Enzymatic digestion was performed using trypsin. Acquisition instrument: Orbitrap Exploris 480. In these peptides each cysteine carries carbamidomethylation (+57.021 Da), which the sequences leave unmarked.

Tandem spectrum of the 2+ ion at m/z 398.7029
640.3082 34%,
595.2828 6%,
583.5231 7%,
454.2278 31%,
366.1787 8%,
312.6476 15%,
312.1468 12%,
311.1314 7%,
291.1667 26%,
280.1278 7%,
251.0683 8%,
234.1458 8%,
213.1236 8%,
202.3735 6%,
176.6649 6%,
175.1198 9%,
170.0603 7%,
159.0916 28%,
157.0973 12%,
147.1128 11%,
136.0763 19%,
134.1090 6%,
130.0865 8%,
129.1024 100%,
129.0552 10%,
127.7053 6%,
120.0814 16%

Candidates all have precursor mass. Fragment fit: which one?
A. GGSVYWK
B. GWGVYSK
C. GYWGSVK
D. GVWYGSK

Answer: D, GVWYGSK.

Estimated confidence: 99%
Labelled peaks:
129.1024 → a2
640.3082 → y5
454.2278 → y4
159.0916 → immonium W
291.1667 → y3
136.0763 → immonium Y
157.0973 → b2
312.1468 → y5-NH3^2
147.1128 → y1
234.1458 → y2
130.0865 → y1-NH3